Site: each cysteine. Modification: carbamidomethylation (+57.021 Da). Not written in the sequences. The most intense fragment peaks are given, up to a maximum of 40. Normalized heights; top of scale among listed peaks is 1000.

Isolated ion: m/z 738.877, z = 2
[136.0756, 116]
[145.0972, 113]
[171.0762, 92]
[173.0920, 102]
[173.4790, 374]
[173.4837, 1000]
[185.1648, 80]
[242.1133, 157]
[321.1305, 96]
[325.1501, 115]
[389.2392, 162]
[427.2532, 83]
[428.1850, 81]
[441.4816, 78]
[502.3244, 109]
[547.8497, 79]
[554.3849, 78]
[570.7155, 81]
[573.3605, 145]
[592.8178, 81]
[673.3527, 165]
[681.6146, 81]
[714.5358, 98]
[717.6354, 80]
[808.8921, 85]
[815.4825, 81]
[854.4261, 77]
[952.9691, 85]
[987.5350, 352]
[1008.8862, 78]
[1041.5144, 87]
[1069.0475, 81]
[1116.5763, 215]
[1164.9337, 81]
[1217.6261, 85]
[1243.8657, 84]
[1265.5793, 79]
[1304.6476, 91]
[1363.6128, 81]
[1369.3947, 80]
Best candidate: ATSTEGDEIALLEK (confident, 99%)
Modifications: none | Formula: C62H105N15O26 | Protein: Phosphoglycerate dehydrogenase (CHLRE_07g344550v5, A0A2K3DKU5) | Location: 45-58 | Measured neutral mass: 1475.739 Da | Stretches of unproven order: A1-T2, G6-D7, E8-I9, L12-K14
Marked peaks: y3 = 389.2392 | y4 = 502.3244 | y5 = 573.3605 | y7 = 815.4825 | y9 = 987.5350 | y10 = 1116.5763 | y11 = 1217.6261 | y12 = 1304.6476 | b2 = 173.0920 | b3-H2O = 242.1133 | a2 = 145.0972 | int. EIAL = 427.2532

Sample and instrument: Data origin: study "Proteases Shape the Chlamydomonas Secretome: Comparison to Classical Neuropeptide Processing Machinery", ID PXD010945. Source species: Chlamydomonas reinhardtii. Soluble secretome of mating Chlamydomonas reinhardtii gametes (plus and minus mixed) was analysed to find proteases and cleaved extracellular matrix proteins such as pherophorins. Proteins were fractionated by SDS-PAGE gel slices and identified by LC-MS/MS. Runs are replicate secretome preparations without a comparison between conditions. Soluble mating secretome separated by SDS-PAGE, gel slices in-gel digested with trypsin; nanoUPLC C18 reversed-phase, 3-35% acetonitrile gradient, Orbitrap Fusion DDA; Mascot search. Experimental condition: material: soluble secretome of mating gametes; extract: SDS-PAGE gel slice, tryptic digest. Protein cleavage by trypsin. Spectra from Orbitrap Fusion, fragmentation method HCD.